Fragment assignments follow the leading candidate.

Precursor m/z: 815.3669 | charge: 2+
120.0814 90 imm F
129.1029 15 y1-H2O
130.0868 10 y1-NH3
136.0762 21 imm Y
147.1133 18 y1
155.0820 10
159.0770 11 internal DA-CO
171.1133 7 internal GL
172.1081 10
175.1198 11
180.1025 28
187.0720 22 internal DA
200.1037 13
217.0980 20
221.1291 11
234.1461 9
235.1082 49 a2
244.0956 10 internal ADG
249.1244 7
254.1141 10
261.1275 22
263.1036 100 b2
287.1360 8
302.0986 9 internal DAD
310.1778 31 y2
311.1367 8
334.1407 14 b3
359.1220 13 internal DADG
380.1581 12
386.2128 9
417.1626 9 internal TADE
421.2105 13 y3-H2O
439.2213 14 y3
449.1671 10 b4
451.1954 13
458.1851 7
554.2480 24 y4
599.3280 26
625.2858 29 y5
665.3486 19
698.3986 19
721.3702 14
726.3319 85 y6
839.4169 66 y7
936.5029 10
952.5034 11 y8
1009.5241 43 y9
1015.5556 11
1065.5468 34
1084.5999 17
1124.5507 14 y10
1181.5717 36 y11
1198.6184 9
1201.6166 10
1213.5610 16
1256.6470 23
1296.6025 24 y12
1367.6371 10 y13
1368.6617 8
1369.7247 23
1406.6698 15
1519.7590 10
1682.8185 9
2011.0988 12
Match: FDADGDGLITADEYK (0.99)
Monoisotopic mass: 1628.7206 Da | Precursor error: -0.8 ppm | Share of listed intensity explained: 62% | Cleavages seen: 13 of 14 | Observed mass: 1628.719 Da | Residues whose order the peaks leave open: F1-D2

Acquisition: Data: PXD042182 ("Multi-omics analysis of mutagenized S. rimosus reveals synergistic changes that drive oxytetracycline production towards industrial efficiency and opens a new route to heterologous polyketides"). Origin (species): Streptomyces rimosus subsp. rimosus. Experimental condition: material: cells. Protease for the digest: trypsin. Instrument = Q Exactive HF. Peaks come from MaxQuant's processed lists, in which most multiply charged fragments are given as 1+.